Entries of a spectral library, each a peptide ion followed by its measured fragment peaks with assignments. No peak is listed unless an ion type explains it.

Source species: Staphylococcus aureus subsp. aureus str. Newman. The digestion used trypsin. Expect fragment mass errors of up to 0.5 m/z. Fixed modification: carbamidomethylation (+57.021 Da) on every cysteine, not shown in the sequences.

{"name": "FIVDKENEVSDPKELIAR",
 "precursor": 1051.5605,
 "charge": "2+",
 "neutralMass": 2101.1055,
 "mz_values": [359.3,472.5,475.3,601.4,714.4,732.4,733.5,809.5,814.6,826.6,827.6,846.5,872.2,921.7,923.7,924.7,941.6,975.6,976.6,1028.6,1029.6,1057.6,1074.6,1075.6,1127.7,1128.8,1161.7,1162.7,1256.7,1257.8,1258.7,1259.6,1260.7,1276.6,1277.6,1370.8,1371.8,1481.8,1499.8,1500.8,1612.9,1743.9,1857.1],
 "intensity_values": [0.010,0.046,0.011,0.027,0.031,0.029,0.014,0.026,0.232,1.000,0.288,0.030,0.089,0.091,0.027,0.014,0.058,0.058,0.023,0.153,0.071,0.015,0.048,0.014,0.123,0.054,0.032,0.015,0.042,0.017,0.036,0.087,0.022,0.420,0.216,0.106,0.073,0.011,0.086,0.054,0.011,0.011,0.019],
 "annotation": ["y3","y4","b4","y5","b6-H2O","b6","b6 isotope","y7-NH3","y14²⁺","y7","y7 isotope","b7","y15²⁺","y16²⁺","y8-H2O","y8-H2O isotope","y8","b8","b8 isotope","y9","y9 isotope","b9-NH3","b9","b9 isotope","y10","y10 isotope","b10","b10 isotope","y11","y11 isotope","b11-H2O","b11-NH3","b11-NH3 isotope","b11","b11 isotope","y12","y12 isotope","y13-H2O","y13","y13 isotope","b14-H2O","b15","b16"]}
Match probability: 0.99

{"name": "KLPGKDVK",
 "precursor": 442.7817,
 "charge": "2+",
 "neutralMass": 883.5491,
 "mz_values": [129.1,147.1,224.2,225.2,228.2,242.2,246.2,378.9,433.9,621.5,625.5,639.5,643.5,644.5,756.6],
 "intensity_values": [0.116,0.025,0.021,0.025,0.036,0.104,0.302,0.047,0.697,0.162,0.145,0.503,1.000,0.013,0.254],
 "annotation": ["y1-H2O","y1","b2-H2O","b2-NH3","y2-H2O","b2","y2","y7²⁺","p-H2O²⁺","b6-H2O","y6-H2O","b6","y6","y6 isotope","y7"]}
Match probability: 0.95

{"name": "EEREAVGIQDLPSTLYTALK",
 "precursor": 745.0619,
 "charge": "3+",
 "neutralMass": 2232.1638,
 "mz_values": [414.3,497.4,527.3,553.9,564.4,595.5,598.3,615.5,621.0,675.3,714.3,771.5,884.4,885.6,896.7,976.6,993.6,994.6,1106.8,1127.5,1128.6,1221.7,1222.8,1240.7,1241.8,1349.9],
 "intensity_values": [0.060,0.302,0.036,0.039,0.337,0.056,0.091,0.034,0.352,0.039,0.103,0.042,0.196,0.047,0.060,0.034,1.000,0.430,0.023,0.089,0.035,0.071,0.036,0.136,0.056,0.026],
 "annotation": ["y4-H2O","y9²⁺","b4-NH3","y10²⁺","b10²⁺","y5","b5-NH3","b5","b11²⁺","y12²⁺","b6","b7","b8","b8 isotope","y8","y9-NH3","y9","y9 isotope","y10","b10","b10 isotope","y11","y11 isotope","b11","b11 isotope","y12"]}
Match probability: 0.99

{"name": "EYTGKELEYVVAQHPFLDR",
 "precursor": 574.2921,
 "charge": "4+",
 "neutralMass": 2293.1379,
 "mz_values": [394.6,449.0,456.9,542.0,548.4,557.4,591.5,597.9,634.7,647.6,668.3,673.2,690.4,737.6,803.5,804.6,932.5,933.5,1095.5,1096.6],
 "intensity_values": [0.041,0.123,0.065,1.000,0.122,0.077,0.285,0.107,0.161,0.108,0.239,0.389,0.078,0.060,0.052,0.019,0.163,0.082,0.099,0.060],
 "annotation": ["y10³⁺","y11³⁺","y7²⁺","y9²⁺","b9-H2O²⁺","b9²⁺","y10²⁺","b10-H2O²⁺","y16³⁺","b11-H2O²⁺ or y5","y17³⁺","y11²⁺","b6-H2O","y12²⁺","b7-H2O","b7-H2O isotope","b8-H2O","b8-H2O isotope","b9-H2O","b9-H2O isotope"]}
Match probability: 0.99

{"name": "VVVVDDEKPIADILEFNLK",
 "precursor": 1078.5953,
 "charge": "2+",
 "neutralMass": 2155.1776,
 "mz_values": [521.4,756.4,763.4,876.6,884.6,963.7,970.7,979.8,991.7,1005.8,1029.4,1062.6,1272.8,1273.9,1280.9,1393.9,1401.0,1401.9,1506.9,1529.9,1636.1,1644.9,1782.9],
 "intensity_values": [0.118,0.079,0.070,0.153,0.083,0.096,0.092,0.250,0.128,0.082,0.064,0.151,1.000,0.624,0.086,0.091,0.189,0.085,0.060,0.145,0.054,0.098,0.060],
 "annotation": ["y4","b7","y6","y7","b8","b9-H2O","y17-H2O²⁺","y17²⁺","y8","b18²⁺","y18²⁺","y9","y11","y11 isotope","b12","b13","y12","y12 isotope","b14","y13","b15","y14","b16"]}
Match probability: 0.99